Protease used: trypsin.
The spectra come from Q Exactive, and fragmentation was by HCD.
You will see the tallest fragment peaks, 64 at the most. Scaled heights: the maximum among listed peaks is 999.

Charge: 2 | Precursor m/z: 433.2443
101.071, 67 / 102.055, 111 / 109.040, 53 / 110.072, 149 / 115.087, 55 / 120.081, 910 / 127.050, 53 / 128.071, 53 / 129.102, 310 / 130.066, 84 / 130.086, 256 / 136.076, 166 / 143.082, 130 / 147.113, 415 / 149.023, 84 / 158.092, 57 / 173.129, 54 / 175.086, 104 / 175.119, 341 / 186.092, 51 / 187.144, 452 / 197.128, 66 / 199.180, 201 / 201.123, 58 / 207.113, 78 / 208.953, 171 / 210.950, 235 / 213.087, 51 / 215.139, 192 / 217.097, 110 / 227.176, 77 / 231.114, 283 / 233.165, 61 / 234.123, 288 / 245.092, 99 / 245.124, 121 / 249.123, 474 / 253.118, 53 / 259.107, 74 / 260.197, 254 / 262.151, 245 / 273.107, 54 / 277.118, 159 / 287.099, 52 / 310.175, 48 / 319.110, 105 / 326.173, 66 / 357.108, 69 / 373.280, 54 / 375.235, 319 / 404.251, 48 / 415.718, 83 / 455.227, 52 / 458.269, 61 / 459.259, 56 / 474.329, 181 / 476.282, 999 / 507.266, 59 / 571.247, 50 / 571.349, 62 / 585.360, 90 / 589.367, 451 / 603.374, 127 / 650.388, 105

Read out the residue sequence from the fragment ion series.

The 2+ precursor ion, m/z 433.2443, has neutral mass 864.474 Da.

y series, C-terminal end first, starting from the mass of water plus a proton (19.018):
y1 175.119: +156.101 = R
y2 262.151: +87.032 = S
y3 375.235: +113.084 = L/I
y4 476.282: +101.047 = T
y5 589.367: +113.085 = L/I
The whole peptide (MH+) lies 276.11 above the last y ion, matching possibly E + F

These steps get as far as (276.11 Da)LTLSR, leaving the gaps open. L is written for L/I.

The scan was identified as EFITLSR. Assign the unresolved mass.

276.11 = EF (calculated 276.111)
Total: 864.471 Da calculated, 864.474 Da from the precursor.

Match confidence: 0.99
Fragment matches: 175.119 [y_1], 262.151 [y_2], 375.235 [y_3], 476.282 [y_4], 589.367 [y_5], 277.118 [b_2], 158.092 [y_1-NH3], 245.124 [y_2-NH3], 458.269 [y_4-H2O], 459.259 [y_4-NH3], 259.107 [b_2-H2O], 102.055 [a_1], 249.123 [a_2], 173.129 [internal LS-CO], 187.144 [internal IT-CO], 197.128 [internal IT-H2O], 201.123 [internal LS], 215.139 [internal IT], 120.081 [immonium F]